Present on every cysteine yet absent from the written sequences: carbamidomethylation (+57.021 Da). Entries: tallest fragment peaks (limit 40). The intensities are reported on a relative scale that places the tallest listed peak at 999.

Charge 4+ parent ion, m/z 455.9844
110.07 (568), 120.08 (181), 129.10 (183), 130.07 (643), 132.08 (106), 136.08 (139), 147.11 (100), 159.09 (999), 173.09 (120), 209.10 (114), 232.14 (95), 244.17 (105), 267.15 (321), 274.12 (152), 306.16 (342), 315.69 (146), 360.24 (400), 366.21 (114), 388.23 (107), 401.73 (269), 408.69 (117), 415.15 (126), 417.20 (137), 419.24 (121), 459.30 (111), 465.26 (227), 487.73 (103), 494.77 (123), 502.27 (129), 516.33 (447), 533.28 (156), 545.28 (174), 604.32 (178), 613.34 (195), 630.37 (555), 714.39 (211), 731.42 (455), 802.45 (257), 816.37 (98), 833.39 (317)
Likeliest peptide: PAHLNANDWATNGVGRK
Assignment confidence: confident, 99%
Competing matches: n/a
Molecular formula: C78H121N27O24; Theoretical neutral mass: 1819.9078 Da; Bond coverage: 12 of 16; Order not fixed by the main ion series: P1-H3, N7-D8, G15-R16
Identified fragments: imm. H (110.07); y(1)-18 (129.10); y(1) (147.11); imm. W (159.09); AT internal (173.09); AH internal (209.10); b(5)(2+) (267.15); b(3) (306.16); y(6)(2+) (315.69); y(3) (360.24); y(7)(2+) (366.21); y(8)(2+) (401.73); b(8)-17(2+) (408.69); b(8)(2+) (417.20); b(4) (419.24); y(4) (459.30); y(9)(2+) (494.77); y(5) (516.33); b(5) (533.28); b(6) (604.32); y(6)-17 (613.34); y(6) (630.37); y(7)-17 (714.39); y(7) (731.42); y(8) (802.45); b(8)-17 (816.37); b(8) (833.39)

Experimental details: In terms of species, the sample is from Homo sapiens. Sample details: material: stimulated saliva; extract: LysC and trypsin digest; method: nano-LC C18 reversed phase, Q Exactive HF, top12 DDA HCD. Cleavage enzyme: trypsin. Fragmentation used: HCD.